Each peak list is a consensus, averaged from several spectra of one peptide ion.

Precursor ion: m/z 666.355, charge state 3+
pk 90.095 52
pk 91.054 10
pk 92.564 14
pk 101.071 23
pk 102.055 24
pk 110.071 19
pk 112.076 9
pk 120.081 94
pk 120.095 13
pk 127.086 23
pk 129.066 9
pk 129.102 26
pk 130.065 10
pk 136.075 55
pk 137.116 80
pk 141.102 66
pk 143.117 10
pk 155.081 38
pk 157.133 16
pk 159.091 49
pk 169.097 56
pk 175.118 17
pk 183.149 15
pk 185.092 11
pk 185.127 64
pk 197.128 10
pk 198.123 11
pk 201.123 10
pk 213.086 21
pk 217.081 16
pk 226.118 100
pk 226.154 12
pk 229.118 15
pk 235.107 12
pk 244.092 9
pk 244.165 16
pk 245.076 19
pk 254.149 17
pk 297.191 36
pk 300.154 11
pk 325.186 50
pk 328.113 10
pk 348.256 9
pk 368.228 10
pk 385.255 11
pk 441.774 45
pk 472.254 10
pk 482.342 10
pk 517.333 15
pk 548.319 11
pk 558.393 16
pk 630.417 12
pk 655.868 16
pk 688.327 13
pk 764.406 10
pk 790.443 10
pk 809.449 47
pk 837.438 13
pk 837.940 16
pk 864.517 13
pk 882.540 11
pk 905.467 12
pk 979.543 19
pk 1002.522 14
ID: RLVLPDDWPDELYPLR
Confidence in the match: secure
Not ruled out: none
Mods: none | Elemental formula: C93H141N23O26 | Theoretical neutral mass: 1996.0418 Da | Matched intensity: 20% | Bond coverage: 8 of 15 | Source protein: Formate hydrogenlyase subunit 5 (hycE, P16431) | Protein positions: 134-149 | Protein's organism: Escherichia coli
Peak assignments:
| m/z | ion |
|---|---|
| 102.055 | imm E |
| 127.086 | b2-NH3++ |
| 136.075 | imm Y |
| 159.091 | imm W |
| 175.118 | y1 |
| 328.113 | internal-PDD |
| 368.228 | y3-NH3 |
| 385.255 | y3 |
| 482.342 | b4 |
| 548.319 | y4 |
| 790.443 | y6 |
| 809.449 | b7 |
| 905.467 | y7 |
| 1002.522 | y8 |

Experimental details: Species of origin: Escherichia coli. MS2 fragmentation method: HCD.